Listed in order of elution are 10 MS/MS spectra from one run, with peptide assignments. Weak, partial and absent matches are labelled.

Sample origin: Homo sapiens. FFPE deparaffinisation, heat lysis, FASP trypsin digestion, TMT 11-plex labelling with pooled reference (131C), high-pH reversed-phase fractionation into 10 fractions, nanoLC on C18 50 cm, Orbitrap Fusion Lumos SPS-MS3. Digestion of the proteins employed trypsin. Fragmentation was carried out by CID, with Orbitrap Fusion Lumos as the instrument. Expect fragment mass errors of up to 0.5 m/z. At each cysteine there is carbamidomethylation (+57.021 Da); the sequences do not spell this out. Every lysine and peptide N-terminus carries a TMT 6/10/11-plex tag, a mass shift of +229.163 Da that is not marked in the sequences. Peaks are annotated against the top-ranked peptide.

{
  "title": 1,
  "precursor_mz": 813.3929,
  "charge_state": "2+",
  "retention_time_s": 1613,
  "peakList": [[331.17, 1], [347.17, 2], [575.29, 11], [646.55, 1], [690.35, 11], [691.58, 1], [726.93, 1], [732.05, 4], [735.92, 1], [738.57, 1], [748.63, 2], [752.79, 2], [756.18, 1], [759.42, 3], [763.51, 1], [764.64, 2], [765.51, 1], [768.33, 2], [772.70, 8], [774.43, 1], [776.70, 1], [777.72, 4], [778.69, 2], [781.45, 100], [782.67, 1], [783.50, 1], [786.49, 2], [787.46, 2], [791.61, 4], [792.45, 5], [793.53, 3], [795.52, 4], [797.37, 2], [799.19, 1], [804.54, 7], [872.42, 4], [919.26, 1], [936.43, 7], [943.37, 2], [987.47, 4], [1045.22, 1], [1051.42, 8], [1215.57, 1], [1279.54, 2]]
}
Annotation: 347.17 (y3), 575.29 (y5), 690.35 (y6), 936.43 (b6), 1051.42 (b7), 1279.54 (b9), 787.46 (y7-H2O)
Match: TM[Oxidation]QNTN[Deamidated]DVETAR
Estimated confidence: doubtful
Runners-up: TM[Oxidation]Q[Deamidated]NTNDVETAR (doubtful); TM[Oxidation]QN[Deamidated]TNDVETAR (doubtful)
These differ only in where the modification sits.

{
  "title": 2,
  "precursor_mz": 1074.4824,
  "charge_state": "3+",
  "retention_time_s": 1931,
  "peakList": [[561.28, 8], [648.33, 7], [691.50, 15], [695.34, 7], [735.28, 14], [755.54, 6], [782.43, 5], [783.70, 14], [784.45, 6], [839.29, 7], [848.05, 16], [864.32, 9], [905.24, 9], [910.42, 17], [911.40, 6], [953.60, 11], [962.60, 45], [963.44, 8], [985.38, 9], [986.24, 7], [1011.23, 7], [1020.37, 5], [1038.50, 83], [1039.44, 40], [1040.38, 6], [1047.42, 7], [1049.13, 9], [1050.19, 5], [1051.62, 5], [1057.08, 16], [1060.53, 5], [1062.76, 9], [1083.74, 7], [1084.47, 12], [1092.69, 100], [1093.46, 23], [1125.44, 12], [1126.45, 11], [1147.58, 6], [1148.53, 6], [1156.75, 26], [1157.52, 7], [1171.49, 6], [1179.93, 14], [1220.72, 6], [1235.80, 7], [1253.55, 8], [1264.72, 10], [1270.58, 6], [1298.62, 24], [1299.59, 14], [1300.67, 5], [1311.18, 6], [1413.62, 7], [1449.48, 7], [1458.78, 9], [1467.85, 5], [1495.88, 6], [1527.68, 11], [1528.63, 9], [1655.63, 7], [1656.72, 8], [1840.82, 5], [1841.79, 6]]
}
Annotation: 561.28 (y6), 648.33 (y7), 735.28 (y8), 864.32 (y9), 1125.44 (y11), 1253.55 (y12), 691.50 (y13++), 755.54 (y14++), 783.70 (y15++), 905.24 (y17++), 962.60 (y18++), 1092.69 (y20++), 1156.75 (y21++), 1220.72 (y22++), 695.34 (b4), 782.43 (b5), 910.42 (b6), 1038.50 (b7), 1298.62 (b9), 1413.62 (b10), 1527.68 (b11), 1655.63 (b12), 1840.82 (b14), 985.38 (b15++), 1049.13 (b16++), 1179.93 (b18++), 953.60 (y18-H2O++), 1147.58 (y21-H2O++), 1270.58 (a9), 848.05 (y16++ or b13-H2O++), 911.40 (b6 13C), 1039.44 (b7 13C), 1299.59 (b9 13C), 1528.63 (b11 13C), 1656.72 (b12 13C), 1841.79 (b14 13C)
Match: QSSYSQQPYN[Deamidated]NQGQQQNM[Oxidation]ESSGSQGGR
Estimated confidence: tentative
Runners-up: QSSYSQQPYNN[Deamidated]QGQQQNM[Oxidation]ESSGSQGGR (doubtful)
These differ only in where the modification sits.

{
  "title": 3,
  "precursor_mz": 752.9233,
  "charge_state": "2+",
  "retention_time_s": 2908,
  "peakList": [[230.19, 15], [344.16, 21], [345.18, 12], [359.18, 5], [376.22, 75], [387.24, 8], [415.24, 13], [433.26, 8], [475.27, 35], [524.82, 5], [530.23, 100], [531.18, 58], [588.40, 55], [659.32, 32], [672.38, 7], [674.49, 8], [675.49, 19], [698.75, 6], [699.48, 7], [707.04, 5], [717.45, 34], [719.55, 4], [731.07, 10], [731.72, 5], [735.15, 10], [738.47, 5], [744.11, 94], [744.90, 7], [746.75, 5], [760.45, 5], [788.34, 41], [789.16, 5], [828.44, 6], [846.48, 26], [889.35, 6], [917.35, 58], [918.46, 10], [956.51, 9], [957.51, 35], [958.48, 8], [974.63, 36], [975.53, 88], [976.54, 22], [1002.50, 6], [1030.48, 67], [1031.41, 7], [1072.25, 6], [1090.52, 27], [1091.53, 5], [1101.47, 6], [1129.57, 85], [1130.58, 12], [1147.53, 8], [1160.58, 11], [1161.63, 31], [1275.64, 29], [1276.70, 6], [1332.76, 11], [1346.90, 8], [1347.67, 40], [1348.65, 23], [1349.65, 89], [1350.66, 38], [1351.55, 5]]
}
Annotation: 376.22 (y1), 475.27 (y2), 588.40 (y3), 717.45 (y4), 846.48 (y5), 975.53 (y6), 1090.52 (y7), 1161.63 (y8), 344.16 (b1), 415.24 (b2), 530.23 (b3), 659.32 (b4), 788.34 (b5), 917.35 (b6), 1030.48 (b7), 1129.57 (b8), 699.48 (y4-H2O), 828.44 (y5-H2O), 387.24 (a2), 889.35 (a6), 1002.50 (a7), 1101.47 (a8), 744.11 (precursor-H2O++), 789.16 (b5 13C), 918.46 (b6 13C), 976.54 (y6 13C), 1031.41 (b7 13C), 1091.53 (y7 13C), 1130.58 (b8 13C)
Match: NADQ[Deamidated]EELVK
Estimated confidence: fairly confident
Runners-up: -
Modified residues: deamidation on Q4 | Formula: C59[13C]8H111N13[15N]2O23

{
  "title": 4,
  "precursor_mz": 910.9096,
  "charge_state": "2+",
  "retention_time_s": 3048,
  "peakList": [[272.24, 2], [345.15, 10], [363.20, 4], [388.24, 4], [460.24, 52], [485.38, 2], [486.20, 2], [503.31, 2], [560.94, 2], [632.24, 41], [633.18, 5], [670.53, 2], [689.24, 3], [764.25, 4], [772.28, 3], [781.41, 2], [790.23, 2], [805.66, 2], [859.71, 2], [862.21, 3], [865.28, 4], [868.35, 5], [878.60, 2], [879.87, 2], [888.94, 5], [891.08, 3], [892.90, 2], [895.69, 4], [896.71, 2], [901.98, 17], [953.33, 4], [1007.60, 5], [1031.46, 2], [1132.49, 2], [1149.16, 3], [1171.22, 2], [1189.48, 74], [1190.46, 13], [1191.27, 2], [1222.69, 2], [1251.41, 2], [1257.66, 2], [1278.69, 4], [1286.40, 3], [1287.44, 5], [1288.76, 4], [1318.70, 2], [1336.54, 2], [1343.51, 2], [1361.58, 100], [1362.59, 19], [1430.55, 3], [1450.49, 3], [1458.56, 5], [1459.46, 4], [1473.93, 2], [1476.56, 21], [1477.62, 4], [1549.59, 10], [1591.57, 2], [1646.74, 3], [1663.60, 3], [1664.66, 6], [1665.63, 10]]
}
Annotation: 272.24 (y2), 781.41 (y6), 868.35 (y7), 1031.46 (y8), 1132.49 (y9), 1189.48 (y10), 1361.58 (y12), 1476.56 (y13), 345.15 (b1), 460.24 (b2), 632.24 (b4), 689.24 (b5), 953.33 (b7), 1450.49 (b11), 1549.59 (b12), 1646.74 (b13), 764.25 (y6-NH3), 1343.51 (y12-H2O), 1458.56 (y13-H2O), 772.28 (b6-H2O), 901.98 (precursor-H2O++), 633.18 (b4 13C), 1190.46 (y10 13C), 1362.59 (y12 13C), 1477.62 (y13 13C)
Match: DN[Deamidated]GN[Deamidated]GTYSCSYVPR
Estimated confidence: confident
Runners-up: -
Modified residues: deamidation on N2 and deamidation on N4 | Formula: C73[13C]4H114N19[15N]O29S

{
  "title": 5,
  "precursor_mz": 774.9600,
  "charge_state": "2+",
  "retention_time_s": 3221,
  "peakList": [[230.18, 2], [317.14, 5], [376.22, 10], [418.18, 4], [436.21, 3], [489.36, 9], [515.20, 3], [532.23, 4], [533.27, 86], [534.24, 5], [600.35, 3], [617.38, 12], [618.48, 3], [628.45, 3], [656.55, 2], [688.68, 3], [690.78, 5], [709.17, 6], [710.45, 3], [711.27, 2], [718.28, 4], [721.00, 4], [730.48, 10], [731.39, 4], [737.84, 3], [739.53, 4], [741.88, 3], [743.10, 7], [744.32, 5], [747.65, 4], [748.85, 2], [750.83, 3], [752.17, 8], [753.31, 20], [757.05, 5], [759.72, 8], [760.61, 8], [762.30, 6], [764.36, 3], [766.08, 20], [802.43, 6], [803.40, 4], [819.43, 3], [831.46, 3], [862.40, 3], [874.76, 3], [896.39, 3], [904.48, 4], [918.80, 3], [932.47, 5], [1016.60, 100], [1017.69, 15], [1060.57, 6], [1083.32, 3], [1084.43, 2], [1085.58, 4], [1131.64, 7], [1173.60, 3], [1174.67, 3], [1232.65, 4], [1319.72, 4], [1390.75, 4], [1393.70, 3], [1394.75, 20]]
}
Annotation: 376.22 (y1), 489.36 (y2), 617.38 (y3), 730.48 (y4), 831.46 (y5), 1016.60 (y7), 1131.64 (y8), 1232.65 (y9), 317.14 (b1), 418.18 (b2), 533.27 (b3), 718.28 (b5), 819.43 (b6), 932.47 (b7), 1060.57 (b8), 1173.60 (b9), 600.35 (y3-NH3), 515.20 (b3-H2O), 802.43 (b6-NH3), 904.48 (a7), 766.08 (precursor-H2O++), 534.24 (b3 13C), 618.48 (y3 13C), 731.39 (y4 13C), 1017.69 (y7 13C), 1174.67 (b9 13C)
Match: STN[Deamidated]GQTIQLK
Estimated confidence: fairly confident
Runners-up: STNGQ[Deamidated]TIQLK (doubtful)
These differ only in where the modification sits.
Modified residues: deamidation on N3 | Formula: C61[13C]8H119N15[15N]2O22

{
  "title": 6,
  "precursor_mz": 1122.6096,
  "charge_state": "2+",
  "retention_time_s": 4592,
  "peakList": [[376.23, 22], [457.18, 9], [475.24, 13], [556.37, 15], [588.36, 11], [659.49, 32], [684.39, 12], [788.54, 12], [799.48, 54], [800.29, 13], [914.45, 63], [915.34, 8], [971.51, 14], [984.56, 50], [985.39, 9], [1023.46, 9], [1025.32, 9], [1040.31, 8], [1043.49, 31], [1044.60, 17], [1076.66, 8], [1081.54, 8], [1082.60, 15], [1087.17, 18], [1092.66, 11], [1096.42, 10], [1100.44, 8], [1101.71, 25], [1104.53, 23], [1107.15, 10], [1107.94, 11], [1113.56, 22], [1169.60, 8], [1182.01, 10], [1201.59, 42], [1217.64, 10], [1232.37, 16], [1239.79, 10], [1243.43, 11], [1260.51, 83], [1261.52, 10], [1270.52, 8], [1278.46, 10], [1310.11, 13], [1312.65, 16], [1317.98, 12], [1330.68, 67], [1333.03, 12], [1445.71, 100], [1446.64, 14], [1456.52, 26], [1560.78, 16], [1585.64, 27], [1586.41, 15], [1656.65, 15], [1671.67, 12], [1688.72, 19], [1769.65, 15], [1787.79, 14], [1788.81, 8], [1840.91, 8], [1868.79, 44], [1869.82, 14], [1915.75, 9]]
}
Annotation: 376.23 (y1), 475.24 (y2), 588.36 (y3), 659.49 (y4), 788.54 (y5), 984.56 (y7), 1201.59 (y9), 1330.68 (y10), 1445.71 (y11), 1560.78 (y12), 1688.72 (y13), 1787.79 (y14), 457.18 (b2), 556.37 (b3), 684.39 (b4), 799.48 (b5), 914.45 (b6), 1043.49 (b7), 1100.44 (b8), 1260.51 (b9), 1456.52 (b11), 1585.64 (b12), 1656.65 (b13), 1769.65 (b14), 1868.79 (b15), 1312.65 (y10-H2O), 1243.43 (b9-NH3), 1840.91 (a15), 1113.56 (precursor-H2O++), 800.29 (b5 13C), 915.34 (b6 13C), 985.39 (y7 13C), 1044.60 (b7 13C), 1261.52 (b9 13C), 1446.64 (y11 13C), 1788.81 (y14 13C), 1869.82 (b15 13C)
Match: VQVQDN[Deamidated]EGCPVEALVK
Estimated confidence: confident
Runners-up: -
Modified residues: deamidation on N6 | Formula: C91[13C]8H164N22[15N]2O32S

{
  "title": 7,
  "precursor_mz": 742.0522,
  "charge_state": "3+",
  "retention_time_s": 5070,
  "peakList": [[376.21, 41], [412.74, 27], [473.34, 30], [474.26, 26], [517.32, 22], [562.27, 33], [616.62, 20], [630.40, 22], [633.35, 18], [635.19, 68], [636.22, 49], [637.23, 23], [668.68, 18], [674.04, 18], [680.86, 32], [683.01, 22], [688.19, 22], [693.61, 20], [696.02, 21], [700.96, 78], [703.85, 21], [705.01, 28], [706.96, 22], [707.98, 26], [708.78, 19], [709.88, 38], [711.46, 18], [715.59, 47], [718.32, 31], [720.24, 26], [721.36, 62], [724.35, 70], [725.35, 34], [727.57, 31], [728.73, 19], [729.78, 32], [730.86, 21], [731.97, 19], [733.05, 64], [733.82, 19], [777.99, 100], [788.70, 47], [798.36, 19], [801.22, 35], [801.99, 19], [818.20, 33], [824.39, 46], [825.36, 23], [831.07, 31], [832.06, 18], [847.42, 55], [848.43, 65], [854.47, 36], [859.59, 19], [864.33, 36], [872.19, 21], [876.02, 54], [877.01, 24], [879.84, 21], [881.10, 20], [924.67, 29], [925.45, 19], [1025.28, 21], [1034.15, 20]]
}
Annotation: 517.32 (y4), 630.40 (y5), 864.33 (y7), 700.96 (y11++), 824.39 (b5), 412.74 (b5++), 616.62 (b8++), 680.86 (b9++), 724.35 (b10++), 798.36 (b11++), 854.47 (b12++), 825.36 (b5 13C)
Match: THNLEPYFESFIN[Deamidated]NLR
Estimated confidence: doubtful
Runners-up: THNLEPYFESFINN[Deamidated]LR (doubtful)
These differ only in where the modification sits.

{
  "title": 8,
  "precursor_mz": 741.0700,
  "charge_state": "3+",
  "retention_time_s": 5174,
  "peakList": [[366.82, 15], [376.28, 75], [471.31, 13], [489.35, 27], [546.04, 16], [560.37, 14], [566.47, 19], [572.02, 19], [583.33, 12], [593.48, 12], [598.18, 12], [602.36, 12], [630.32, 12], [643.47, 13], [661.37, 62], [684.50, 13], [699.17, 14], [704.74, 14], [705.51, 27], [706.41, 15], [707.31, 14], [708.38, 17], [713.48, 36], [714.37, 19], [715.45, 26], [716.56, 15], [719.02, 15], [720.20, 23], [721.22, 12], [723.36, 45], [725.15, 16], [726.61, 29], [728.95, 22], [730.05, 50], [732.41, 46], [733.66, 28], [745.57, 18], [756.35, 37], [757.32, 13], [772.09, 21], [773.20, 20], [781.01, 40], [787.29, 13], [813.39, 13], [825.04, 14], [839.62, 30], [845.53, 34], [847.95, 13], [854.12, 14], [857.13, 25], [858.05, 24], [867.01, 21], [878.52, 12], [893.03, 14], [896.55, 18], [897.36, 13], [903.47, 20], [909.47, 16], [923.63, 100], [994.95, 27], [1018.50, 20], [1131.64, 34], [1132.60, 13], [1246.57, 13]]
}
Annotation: 376.28 (y1), 489.35 (y2), 661.37 (y4), 732.41 (y5), 366.82 (y5++), 546.04 (y8++), 602.36 (y9++), 471.31 (b2), 756.35 (b5), 903.47 (b6), 1018.50 (b7), 1131.64 (b8), 566.47 (b8++), 1246.57 (b9), 745.57 (b11++), 781.01 (b12++), 923.63 (b15++), 583.33 (b3-NH3), 867.01 (b14++ or y14-H2O++), 757.32 (b5 13C), 1132.60 (b8 13C)
Match: IQEGVFDIN[Deamidated]NEAN[Deamidated]GIK
Estimated confidence: fairly confident
Runners-up: IQEGVFDINN[Deamidated]EAN[Deamidated]GIK (doubtful)
These differ only in where the modification sits.
Modified residues: deamidation on N9 and deamidation on N13 | Formula: C92[13C]8H159N21[15N]2O33

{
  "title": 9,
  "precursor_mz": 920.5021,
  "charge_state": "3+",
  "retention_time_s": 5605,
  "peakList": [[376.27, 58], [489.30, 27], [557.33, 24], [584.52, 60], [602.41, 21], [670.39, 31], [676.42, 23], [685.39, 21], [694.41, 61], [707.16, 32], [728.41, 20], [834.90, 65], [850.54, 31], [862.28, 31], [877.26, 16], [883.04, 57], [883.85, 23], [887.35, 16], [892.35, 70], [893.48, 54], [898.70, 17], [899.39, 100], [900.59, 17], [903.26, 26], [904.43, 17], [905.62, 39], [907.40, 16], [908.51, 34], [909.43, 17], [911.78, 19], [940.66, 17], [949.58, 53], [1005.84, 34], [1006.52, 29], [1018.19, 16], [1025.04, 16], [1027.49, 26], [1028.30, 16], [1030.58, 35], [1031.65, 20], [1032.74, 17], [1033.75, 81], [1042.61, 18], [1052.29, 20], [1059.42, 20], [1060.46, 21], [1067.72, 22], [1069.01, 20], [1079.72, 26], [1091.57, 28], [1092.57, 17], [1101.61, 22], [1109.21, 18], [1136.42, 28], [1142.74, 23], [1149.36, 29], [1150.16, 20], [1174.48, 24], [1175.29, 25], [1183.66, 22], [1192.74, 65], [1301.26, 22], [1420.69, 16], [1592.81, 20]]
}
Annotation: 376.27 (y1), 489.30 (y2), 602.41 (y3), 1091.57 (y7), 1420.69 (y10), 1592.81 (y12), 1033.75 (y16++), 557.33 (b3), 694.41 (b4), 905.62 (b6), 584.52 (b8++), 670.39 (b10++), 834.90 (b13++), 892.35 (b14++), 949.58 (b15++), 1005.84 (b16++), 1079.72 (b17++), 1136.42 (b18++), 1192.74 (b19++), 676.42 (b4-H2O), 883.04 (b14-H2O++), 940.66 (b15-H2O++), 1183.66 (b19-H2O++), 1092.57 (y7 13C)
Match: IITHPNFN[Deamidated]GN[Deamidated]TLDNDIM[Oxidation]LIK
Estimated confidence: leaning
Runners-up: IITHPN[Deamidated]FN[Deamidated]GNTLDNDIM[Oxidation]LIK (doubtful); IITHPN[Deamidated]FNGN[Deamidated]TLDNDIM[Oxidation]LIK (doubtful)
These differ only in where the modification sits.

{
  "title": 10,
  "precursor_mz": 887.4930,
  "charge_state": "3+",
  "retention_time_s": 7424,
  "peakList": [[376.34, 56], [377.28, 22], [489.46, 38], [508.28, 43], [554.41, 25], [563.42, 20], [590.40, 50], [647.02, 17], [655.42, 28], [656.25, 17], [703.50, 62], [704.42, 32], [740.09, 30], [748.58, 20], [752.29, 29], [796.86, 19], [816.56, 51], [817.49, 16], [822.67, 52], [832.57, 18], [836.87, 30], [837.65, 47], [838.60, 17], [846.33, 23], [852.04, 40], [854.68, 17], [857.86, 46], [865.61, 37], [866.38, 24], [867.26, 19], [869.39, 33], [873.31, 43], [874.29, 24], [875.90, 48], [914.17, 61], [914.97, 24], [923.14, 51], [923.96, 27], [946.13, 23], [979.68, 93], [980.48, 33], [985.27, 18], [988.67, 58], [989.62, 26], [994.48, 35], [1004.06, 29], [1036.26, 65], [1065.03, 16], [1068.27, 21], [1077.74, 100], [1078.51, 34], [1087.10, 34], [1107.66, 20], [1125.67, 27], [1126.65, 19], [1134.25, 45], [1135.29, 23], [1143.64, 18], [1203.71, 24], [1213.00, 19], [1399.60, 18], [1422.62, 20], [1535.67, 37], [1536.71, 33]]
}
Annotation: 376.34 (y1), 489.46 (y2), 590.40 (y3), 703.50 (y4), 816.56 (y5), 988.67 (y7), 1125.67 (y8), 563.42 (y8++), 655.42 (y10++), 508.28 (b2), 752.29 (b4), 994.48 (b6), 1422.62 (b10), 1535.67 (b11), 836.87 (b12++), 923.14 (b14++), 979.68 (b15++), 1036.26 (b16++), 946.13 (y15-H2O++), 1068.27 (y17-H2O++), 554.41 (b7++ or y8-H2O++), 1004.06 (y16-NH3++ or y16-H2O++), 1107.66 (b7 or y8-H2O), 704.42 (y4 13C), 817.49 (y5 13C), 989.62 (y7 13C), 1126.65 (y8 13C), 1536.71 (b11 13C)
Match: YN[Deamidated]EDLELEDAIHTAILTLK
Estimated confidence: fairly confident
Runners-up: -
Modified residues: deamidation on N2 | Formula: C114[13C]8H196N24[15N]2O39